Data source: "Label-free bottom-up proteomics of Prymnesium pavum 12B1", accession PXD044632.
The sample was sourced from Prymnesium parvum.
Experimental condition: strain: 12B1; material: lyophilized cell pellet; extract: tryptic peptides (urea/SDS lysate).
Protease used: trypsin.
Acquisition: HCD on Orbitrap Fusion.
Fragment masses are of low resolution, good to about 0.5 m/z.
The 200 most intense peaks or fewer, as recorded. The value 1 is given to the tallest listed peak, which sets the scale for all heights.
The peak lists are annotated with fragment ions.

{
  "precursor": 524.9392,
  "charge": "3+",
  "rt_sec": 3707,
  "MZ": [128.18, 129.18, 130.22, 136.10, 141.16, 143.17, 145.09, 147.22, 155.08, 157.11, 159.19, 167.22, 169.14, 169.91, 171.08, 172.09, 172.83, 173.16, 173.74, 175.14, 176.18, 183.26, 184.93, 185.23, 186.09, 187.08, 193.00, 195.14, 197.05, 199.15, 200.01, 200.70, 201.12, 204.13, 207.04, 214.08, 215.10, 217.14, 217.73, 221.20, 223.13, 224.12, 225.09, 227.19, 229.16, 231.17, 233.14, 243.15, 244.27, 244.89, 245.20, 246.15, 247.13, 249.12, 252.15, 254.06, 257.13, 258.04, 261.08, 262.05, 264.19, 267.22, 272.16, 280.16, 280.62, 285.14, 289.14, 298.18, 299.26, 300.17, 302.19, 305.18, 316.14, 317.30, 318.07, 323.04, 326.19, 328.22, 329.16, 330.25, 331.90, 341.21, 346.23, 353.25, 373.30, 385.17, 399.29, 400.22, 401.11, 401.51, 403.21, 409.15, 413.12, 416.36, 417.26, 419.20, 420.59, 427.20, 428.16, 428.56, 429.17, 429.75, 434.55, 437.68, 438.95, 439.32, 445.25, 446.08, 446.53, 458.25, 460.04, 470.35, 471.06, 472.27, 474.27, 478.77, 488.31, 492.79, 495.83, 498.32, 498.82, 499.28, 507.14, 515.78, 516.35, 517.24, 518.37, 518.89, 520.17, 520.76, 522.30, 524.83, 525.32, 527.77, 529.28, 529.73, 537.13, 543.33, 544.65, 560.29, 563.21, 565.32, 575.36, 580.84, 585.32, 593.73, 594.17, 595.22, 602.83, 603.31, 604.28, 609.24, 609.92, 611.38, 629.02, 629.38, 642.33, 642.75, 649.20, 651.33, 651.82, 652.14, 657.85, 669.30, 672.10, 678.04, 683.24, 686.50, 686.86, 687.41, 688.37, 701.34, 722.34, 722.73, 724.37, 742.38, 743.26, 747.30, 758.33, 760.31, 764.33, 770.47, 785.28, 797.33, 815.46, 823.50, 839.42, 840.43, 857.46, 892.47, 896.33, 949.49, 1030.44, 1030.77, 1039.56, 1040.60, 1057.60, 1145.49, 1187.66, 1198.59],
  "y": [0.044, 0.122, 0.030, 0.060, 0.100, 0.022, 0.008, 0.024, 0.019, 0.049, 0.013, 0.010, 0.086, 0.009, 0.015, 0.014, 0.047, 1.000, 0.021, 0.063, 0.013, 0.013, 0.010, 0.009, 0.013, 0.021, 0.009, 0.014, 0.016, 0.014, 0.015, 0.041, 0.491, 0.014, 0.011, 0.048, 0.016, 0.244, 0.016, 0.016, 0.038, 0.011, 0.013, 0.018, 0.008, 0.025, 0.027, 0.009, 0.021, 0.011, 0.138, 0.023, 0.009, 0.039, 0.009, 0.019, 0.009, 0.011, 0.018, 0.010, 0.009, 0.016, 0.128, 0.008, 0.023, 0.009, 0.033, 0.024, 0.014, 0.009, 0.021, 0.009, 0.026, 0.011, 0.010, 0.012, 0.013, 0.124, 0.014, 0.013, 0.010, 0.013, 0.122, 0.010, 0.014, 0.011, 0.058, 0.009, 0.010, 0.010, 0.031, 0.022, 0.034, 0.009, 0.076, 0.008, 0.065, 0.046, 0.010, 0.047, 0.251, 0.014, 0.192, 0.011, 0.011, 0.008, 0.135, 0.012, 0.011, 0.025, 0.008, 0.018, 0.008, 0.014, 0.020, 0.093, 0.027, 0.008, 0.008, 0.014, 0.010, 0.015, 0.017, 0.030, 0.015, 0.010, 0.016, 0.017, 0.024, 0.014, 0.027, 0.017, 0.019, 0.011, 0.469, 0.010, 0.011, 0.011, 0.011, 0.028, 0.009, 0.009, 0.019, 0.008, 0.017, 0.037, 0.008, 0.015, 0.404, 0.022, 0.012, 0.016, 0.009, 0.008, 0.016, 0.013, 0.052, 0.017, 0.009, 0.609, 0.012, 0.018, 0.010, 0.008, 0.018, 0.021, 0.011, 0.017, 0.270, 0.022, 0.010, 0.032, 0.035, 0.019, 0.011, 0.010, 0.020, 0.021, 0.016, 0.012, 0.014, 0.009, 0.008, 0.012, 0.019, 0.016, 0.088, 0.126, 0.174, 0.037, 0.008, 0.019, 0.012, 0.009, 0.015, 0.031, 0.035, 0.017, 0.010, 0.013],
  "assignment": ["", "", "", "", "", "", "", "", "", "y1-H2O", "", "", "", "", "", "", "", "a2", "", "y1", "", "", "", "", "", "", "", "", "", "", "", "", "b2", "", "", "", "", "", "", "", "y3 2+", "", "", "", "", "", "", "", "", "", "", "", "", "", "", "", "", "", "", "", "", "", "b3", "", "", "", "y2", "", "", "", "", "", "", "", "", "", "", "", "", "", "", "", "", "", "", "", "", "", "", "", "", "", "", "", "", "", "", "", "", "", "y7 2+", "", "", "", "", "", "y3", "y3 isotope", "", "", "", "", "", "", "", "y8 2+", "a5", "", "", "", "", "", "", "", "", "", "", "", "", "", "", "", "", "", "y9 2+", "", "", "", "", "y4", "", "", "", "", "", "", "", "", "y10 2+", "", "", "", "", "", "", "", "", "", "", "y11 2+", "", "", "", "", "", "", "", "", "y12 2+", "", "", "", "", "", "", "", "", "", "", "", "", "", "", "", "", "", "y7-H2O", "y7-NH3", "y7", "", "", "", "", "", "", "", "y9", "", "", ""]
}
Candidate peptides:
* SIAPFTVPAEDRNR (confident, 99%)
Elemental formula: C68H109N21O22 | Theoretical neutral mass: 1571.8056 Da | Precursor mass error: -6.2 ppm | Neutral mass: 1571.796 Da | Residues whose order the peaks leave open: S1-I2, P8-E10